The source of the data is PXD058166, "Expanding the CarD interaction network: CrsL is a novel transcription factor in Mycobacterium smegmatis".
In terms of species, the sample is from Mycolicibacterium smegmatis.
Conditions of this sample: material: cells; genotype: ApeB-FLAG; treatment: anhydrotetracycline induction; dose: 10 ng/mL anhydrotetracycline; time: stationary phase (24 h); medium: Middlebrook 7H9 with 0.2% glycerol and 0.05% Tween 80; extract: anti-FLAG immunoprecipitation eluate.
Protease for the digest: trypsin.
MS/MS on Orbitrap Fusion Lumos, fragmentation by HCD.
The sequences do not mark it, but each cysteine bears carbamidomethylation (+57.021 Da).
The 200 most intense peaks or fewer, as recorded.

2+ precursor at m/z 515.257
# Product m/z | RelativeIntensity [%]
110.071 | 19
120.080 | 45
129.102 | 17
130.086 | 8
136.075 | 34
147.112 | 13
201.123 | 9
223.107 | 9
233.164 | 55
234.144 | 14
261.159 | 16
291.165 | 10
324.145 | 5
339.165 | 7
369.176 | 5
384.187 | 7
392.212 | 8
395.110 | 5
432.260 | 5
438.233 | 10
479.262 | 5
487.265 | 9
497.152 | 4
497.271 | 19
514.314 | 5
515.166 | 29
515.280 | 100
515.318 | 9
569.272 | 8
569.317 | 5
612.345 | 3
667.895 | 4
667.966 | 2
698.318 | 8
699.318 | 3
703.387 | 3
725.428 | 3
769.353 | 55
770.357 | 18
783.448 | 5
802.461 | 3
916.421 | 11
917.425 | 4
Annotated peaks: 147.11 y1, 234.14 y2, 291.17 y3, 438.23 y4, 569.27 y5, 698.32 y6, 769.35 y7, 916.42 y8, 261.16 b2, 129.10 y1-H2O, 130.09 y1-NH3, 233.16 a2, 120.08 imm F, 699.32 y6 13C, 770.36 y7 13C, 917.43 y8 13C
Best match: LFAEMFGSK [confident]
Chemical formula: C48H72N10O13S; Matched intensity: 48%; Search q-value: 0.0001; From protein: Zn-dependent hydrolase of the beta-lactamase fold-like protein (MSMEI_5488, I7FSV3); Location: 74-82; Organism: Mycolicibacterium smegmatis; Measured neutral mass: 1028.499 Da; Order taken from the database: none